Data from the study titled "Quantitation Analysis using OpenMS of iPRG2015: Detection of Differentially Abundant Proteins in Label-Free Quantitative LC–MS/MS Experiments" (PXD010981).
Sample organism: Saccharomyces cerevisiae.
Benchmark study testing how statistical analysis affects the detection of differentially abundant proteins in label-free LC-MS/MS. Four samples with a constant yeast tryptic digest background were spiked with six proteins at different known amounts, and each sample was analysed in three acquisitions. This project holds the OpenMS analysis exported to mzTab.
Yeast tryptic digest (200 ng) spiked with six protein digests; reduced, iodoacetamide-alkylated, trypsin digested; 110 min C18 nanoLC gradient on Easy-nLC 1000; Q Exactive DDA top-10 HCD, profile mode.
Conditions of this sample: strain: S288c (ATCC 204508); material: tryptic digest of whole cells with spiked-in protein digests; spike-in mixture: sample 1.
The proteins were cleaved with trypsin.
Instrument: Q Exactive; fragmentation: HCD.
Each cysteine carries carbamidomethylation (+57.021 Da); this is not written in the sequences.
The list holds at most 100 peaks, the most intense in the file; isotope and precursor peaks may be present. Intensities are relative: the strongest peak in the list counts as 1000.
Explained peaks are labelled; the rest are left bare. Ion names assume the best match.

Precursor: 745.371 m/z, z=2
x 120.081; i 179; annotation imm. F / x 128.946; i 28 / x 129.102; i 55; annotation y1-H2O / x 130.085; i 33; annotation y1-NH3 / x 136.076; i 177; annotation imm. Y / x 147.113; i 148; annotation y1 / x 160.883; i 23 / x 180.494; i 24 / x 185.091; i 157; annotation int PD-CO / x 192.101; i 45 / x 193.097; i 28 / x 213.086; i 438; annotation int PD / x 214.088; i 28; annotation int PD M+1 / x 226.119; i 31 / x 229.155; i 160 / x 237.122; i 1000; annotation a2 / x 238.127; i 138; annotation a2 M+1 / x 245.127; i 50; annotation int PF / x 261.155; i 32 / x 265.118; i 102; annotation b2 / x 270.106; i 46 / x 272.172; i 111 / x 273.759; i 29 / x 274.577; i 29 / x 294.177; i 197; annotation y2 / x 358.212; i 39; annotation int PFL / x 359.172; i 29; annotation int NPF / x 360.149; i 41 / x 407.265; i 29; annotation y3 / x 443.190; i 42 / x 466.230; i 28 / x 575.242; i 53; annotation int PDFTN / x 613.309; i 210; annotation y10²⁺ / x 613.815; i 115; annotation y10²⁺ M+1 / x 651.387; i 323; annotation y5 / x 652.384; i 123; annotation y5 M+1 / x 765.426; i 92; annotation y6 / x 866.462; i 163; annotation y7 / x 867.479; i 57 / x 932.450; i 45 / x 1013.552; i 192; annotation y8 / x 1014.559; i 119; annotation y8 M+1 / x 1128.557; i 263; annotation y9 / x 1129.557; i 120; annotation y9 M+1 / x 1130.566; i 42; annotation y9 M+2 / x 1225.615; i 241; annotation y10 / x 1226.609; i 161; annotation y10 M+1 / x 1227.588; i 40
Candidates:
1. TYPDFTNPFLFK: 99%
Modifications: none | Calculated monoisotopic mass: 1488.7289 Da | Bond coverage: 9 of 11 | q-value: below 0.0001 | From protein: Ceramide synthase LAC1 (LAC1, P28496)